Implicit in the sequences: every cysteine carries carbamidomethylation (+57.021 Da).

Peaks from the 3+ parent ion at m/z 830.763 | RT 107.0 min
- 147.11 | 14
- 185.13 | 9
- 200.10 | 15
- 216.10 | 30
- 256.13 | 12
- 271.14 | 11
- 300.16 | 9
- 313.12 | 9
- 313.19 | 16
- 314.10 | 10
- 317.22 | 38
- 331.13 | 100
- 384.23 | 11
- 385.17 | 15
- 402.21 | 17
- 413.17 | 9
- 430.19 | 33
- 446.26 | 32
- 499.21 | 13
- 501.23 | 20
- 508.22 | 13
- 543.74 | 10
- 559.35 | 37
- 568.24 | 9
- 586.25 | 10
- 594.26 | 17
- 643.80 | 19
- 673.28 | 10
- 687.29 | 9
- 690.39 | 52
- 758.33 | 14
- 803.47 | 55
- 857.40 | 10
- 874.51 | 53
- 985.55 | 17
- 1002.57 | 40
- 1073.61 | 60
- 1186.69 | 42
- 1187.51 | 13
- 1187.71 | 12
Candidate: TNDVAGDGTTTATVLAQAIMLEGLK
Confidence in the match: confident
Other possibilities: none in contention
Modified residues: none
Calculated monoisotopic mass: 2489.2683 Da
Cleavages seen: 15 of 24
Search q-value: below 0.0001
Observed mass: 2489.267 Da
Peak labels:
- y1, 147.11
- int(LA), 185.13
- int(AQ), 200.10
- b2, 216.10
- int(AQA), 271.14
- int(LEG), 300.16
- b3-18, 313.12
- int(LAQ), 313.19
- b3-17, 314.10
- y3, 317.22
- b3, 331.13
- int(LAQA), 384.23
- b4-17, 413.17
- b4, 430.19
- y4, 446.26
- b5, 501.23
- y5, 559.35
- b7, 673.28
- y6, 690.39
- y7, 803.47
- y8, 874.51
- y9-17, 985.55
- y9, 1002.57
- y10, 1073.61
- y11, 1186.69

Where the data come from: Biological source: Moorella thermoacetica ATCC 39073. Conditions of this sample: strain: ATCC 39073. Digestion enzyme: trypsin. Instrument = Orbitrap Fusion Lumos; fragmentation = HCD.